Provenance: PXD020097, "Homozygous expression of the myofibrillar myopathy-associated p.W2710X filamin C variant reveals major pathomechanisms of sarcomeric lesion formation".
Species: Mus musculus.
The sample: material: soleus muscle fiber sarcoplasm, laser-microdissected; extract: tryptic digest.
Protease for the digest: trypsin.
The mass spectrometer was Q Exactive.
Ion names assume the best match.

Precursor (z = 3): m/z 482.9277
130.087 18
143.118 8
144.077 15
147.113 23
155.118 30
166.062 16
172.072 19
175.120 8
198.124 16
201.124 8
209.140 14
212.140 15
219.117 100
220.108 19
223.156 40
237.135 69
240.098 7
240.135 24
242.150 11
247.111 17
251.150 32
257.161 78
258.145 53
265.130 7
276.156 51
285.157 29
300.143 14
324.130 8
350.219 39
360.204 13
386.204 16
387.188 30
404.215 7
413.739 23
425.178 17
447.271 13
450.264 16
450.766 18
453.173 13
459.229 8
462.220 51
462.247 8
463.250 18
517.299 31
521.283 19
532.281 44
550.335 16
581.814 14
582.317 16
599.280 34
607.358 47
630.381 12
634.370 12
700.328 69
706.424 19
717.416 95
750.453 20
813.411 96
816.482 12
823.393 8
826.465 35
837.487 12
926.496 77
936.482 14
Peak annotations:
y1	147.113
y2	276.156
y4	462.220
y5	599.280
y5²⁺	300.143
y6	700.328
y7	813.411
y8	926.496
y9²⁺	532.281
y10²⁺	581.814
b1	172.072
b2	285.157
b4	521.283
b5	634.370
y1-NH3	130.087
y2-H2O	258.145
y3-H2O	387.188
a1	144.077
a2	257.161
int VH-CO	209.140
int HI-CO	223.156
int VH	237.135
int HI	251.150
int HGE	324.130
int LVH	350.219
int THGE	425.178
int HGEE	453.173
y10²⁺ 13C	582.317
Possible sequences:
1. [+57.0215]-NLVHIITHGEEK (0.90)
PTMs: carbamidomethylation on the N-terminus
Molecular formula: C63H103N19O20
Precursor mass error: -1.0 ppm
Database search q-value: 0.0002
Precursor neutral mass: 1445.761 Da